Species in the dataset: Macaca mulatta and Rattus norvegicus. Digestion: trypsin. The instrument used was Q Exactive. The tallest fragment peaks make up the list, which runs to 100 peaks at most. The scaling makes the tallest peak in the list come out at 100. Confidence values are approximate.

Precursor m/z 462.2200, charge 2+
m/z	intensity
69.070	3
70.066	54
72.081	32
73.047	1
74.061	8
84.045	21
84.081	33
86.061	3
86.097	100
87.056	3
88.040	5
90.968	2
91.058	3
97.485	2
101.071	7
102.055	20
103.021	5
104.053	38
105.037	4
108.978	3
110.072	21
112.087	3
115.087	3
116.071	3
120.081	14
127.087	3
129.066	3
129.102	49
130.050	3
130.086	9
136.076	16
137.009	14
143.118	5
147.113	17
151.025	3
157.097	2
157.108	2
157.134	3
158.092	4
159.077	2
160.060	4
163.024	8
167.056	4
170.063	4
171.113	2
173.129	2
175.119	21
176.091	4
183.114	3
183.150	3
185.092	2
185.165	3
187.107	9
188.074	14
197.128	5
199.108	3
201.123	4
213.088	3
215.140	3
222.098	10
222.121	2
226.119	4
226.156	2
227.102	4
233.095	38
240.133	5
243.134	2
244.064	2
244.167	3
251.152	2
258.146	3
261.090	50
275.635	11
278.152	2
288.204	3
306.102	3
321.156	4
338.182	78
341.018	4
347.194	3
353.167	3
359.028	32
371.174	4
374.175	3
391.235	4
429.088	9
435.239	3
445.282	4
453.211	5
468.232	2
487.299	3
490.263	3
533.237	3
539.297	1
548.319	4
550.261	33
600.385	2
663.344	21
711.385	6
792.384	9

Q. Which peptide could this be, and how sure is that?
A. MELPDYR
Confidence in the match: 0.99

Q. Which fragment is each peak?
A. y1 175.119 | y2 338.182 | y3 453.211 | y4 550.261 | y4++ 275.635 | y5 663.344 | y6 792.384 | b2 261.090 | b3 374.175 | y1-H2O 157.108 | y1-NH3 158.092 | y2-NH3 321.156 | y4-NH3 533.237 | a2 233.095 | int. PD-CO 185.092 | int. PD 213.088 | int. EL-CO 215.140 | int. EL 243.134 | immonium P 70.066 | immonium E-H2O 84.045 | immonium L/I 86.097 | immonium D 88.040 | immonium E 102.055 | immonium M 104.053 | immonium R-NH3 112.087 | immonium Y 136.076

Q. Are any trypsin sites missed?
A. None.